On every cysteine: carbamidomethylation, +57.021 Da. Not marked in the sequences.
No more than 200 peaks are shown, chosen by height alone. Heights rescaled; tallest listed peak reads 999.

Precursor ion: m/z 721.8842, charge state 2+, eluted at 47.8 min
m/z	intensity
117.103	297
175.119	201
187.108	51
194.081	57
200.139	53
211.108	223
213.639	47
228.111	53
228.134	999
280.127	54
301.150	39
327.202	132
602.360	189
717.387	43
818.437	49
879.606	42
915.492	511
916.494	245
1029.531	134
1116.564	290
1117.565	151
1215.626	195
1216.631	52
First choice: VQVSNPTDTVNIR (99%)
Formula: C60H103N19O22
Theoretical neutral mass: 1441.7525 Da
Precursor error: +0.9 ppm
Cleavages seen: 8 of 12
Residues whose order the peaks leave open: V1-Q2, T9-I12
Ion assignments: 175.119 [y1+] | 187.108 [int VS] | 200.139 [a2+] | 211.108 [b2-NH3+] | 228.134 [b2+] | 301.150 [int VSN] | 327.202 [b3+] | 602.360 [y5+] | 717.387 [y6+] | 818.437 [y7+] | 915.492 [y8+] | 916.494 [y8+ 13C] | 1029.531 [y9+] | 1116.564 [y10+] | 1117.565 [y10+ 13C] | 1215.626 [y11+] | 1216.631 [y11+ 13C]

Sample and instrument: Sampled organism(s): Microbacterium sp. LEw-1055. Shotgun proteomics of the bacterium Microbacterium lemovicicum Viu22 exposed to 10 µM uranyl nitrate versus an untreated control, sampled at 30 min, 4 h and 24 h. Proteins were identified against a database derived from the strain's complete genome. Sample details: strain: Viu22. Peptides were generated by digestion with trypsin. Note that the instrument was Q Exactive HF.